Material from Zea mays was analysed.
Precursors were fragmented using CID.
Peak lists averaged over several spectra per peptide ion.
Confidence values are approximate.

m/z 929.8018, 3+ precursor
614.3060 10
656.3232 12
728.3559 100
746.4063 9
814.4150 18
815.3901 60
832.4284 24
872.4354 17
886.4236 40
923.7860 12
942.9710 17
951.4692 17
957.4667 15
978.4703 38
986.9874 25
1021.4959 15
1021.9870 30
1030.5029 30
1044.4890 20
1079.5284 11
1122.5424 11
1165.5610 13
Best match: ISGSLSSLSPPHEPSPAVSAASPSPSAGGR (prob. 0.90)
PTMs: none
Formula: C118H191N35O43
Intensity explained: 93%
Fragment annotation:
614.3060	b7-H2O
656.3232	y15++
728.3559	y8
814.4150	b9-H2O
815.3901	y9
832.4284	b9
872.4354	b18++
886.4236	y10
923.7860	prec-H2O+++
951.4692	b20++
957.4667	y11
978.4703	y21++
986.9874	b21++
1021.4959	b22-H2O++
1021.9870	y22++
1030.5029	b22++
1044.4890	y12
1122.5424	b24++
1165.5610	y25++